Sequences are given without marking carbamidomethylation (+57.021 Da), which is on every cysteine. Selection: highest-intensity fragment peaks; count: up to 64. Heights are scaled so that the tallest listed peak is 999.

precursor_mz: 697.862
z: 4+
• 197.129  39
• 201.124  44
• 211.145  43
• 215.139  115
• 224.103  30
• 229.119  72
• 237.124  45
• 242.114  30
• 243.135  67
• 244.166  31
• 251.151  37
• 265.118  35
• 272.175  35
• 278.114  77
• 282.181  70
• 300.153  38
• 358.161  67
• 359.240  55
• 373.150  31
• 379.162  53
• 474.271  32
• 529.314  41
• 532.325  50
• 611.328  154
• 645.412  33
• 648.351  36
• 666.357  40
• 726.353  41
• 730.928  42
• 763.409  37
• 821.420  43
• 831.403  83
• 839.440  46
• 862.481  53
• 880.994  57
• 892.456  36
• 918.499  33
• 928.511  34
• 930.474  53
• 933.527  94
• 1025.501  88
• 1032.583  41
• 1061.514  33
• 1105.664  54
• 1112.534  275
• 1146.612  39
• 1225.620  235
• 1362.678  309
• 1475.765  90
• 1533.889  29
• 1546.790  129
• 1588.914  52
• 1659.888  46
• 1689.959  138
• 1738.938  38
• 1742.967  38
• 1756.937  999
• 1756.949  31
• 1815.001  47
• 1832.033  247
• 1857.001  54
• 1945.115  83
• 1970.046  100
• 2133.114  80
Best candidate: LEGPSATYNVPLALHLSGELDHDALR (0.99)
Monoisotopic mass: 2787.4192 Da; Matched intensity: 71%; Bonds covered: 19 of 25; Taxon: Streptomyces rimosus; Order not shown by the fragments: P4-T7, G18-E19, A24-R26
Peak annotations:
y3 359.24
y4 474.27
y5 611.33
y6 726.35
y7 839.44
y9 1025.50
y10 1112.53
y11 1225.62
y12 1362.68
y13 1475.77
y14 1546.79
y15 1659.89
y16 1756.94
y17^2+ 928.51
y18 1970.05
y19 2133.11
y25^3+ 892.46
b2 243.14
b3 300.15
y7-H2O 821.42
y16-H2O 1738.94
a2 215.14
int. VP 197.13
int. LS 201.12
int. PL 211.15
int. GPS-H2O 224.10
int. LD 229.12
int. TY-CO 237.12
int. GPS 242.11
int. LH 251.15
int. TY 265.12
int. YN 278.11
int. PLA 282.18
int. ELD 358.16
int. TYN 379.16
int. PLALH 532.33
int. PLALHL 645.41

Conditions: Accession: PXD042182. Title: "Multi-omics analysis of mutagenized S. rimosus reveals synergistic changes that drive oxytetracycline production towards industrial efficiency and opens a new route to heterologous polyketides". The specimen is from Streptomyces rimosus subsp. rimosus. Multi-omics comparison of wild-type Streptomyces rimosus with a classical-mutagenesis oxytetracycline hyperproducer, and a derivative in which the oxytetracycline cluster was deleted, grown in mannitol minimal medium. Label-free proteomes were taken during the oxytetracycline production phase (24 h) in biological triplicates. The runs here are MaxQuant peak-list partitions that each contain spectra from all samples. The sample: material: cells. Proteins were cut into peptides with trypsin. The experiment used Q Exactive HF as its mass spectrometer. Fragments with a clear isotope pattern were recalculated as singly charged ions.